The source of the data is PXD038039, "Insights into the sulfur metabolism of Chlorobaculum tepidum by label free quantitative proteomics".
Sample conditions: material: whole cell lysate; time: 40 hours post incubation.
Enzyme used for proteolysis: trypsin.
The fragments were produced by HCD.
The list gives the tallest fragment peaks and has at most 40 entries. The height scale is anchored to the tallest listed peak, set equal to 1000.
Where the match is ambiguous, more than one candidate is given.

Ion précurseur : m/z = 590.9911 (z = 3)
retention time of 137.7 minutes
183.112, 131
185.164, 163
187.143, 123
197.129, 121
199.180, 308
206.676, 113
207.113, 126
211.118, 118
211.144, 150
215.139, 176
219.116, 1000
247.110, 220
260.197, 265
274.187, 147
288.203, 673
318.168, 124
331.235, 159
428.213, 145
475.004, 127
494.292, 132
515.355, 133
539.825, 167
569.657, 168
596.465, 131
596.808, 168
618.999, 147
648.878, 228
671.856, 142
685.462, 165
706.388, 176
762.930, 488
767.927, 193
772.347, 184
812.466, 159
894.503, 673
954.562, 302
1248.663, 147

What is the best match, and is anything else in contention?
{"M(ox)VIDAFHQQGIIAALK": "99%"}

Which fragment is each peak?
a2: 219.116
y14++: 762.930
y2: 260.197
y12++: 648.878
b2: 247.110
y13++: 706.388
precursor-CH4SO+++: 569.657
y10++: 539.825
y7: 685.462
y3: 331.235
y15++: 812.466
y5: 515.355
b2-CH4SO: 183.112